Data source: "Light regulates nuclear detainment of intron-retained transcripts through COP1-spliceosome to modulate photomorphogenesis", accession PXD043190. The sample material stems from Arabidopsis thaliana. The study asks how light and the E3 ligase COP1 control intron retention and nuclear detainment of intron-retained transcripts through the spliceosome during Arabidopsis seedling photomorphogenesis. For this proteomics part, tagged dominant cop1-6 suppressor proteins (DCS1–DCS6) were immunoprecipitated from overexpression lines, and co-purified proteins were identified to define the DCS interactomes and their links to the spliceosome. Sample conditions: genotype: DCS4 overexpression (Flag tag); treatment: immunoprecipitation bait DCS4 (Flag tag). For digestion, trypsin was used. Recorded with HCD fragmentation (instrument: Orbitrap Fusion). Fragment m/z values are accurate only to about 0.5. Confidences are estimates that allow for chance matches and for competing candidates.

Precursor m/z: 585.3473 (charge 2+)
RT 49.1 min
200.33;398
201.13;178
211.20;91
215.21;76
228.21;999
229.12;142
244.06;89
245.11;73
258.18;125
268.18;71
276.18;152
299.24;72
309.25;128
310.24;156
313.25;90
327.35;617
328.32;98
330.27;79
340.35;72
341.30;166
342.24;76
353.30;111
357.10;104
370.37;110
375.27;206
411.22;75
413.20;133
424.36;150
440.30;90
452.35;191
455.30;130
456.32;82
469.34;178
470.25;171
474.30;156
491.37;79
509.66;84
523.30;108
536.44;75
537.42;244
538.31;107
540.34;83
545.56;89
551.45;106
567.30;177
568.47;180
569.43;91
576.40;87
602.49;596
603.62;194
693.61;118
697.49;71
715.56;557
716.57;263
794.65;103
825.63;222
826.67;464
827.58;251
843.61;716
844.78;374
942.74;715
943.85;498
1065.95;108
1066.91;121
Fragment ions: 200.33 -> a2, 211.20 -> b2-17, 228.21 -> b2, 276.18 -> y2, 299.24 -> a3, 309.25 -> b3-18, 310.24 -> b3-17, 327.35 -> b3, 375.27 -> y3, 455.30 -> b4, 474.30 -> y4, 545.56 -> y5, 551.45 -> b5-17, 568.47 -> b5, 569.43 -> b5 isotope, 576.40 -> precursor-18(2+), 602.49 -> y6, 603.62 -> y6 isotope, 697.49 -> y7-18, 715.56 -> y7, 716.57 -> y7 isotope, 825.63 -> y8-18, 843.61 -> y8, 844.78 -> y8 isotope, 942.74 -> y9, 943.85 -> y9 isotope
Putative peptide: NLVQLGAVVEK
Probability: 99%
Also possible: nothing close
Chemical formula: C52H92N14O16 | Monoisotopic mass: 1168.6816 Da | Explained intensity: 62% | Bond coverage: 8 of 10 | Measured neutral mass: 1168.680 Da | Order taken from the database: N1-L2, E10-K11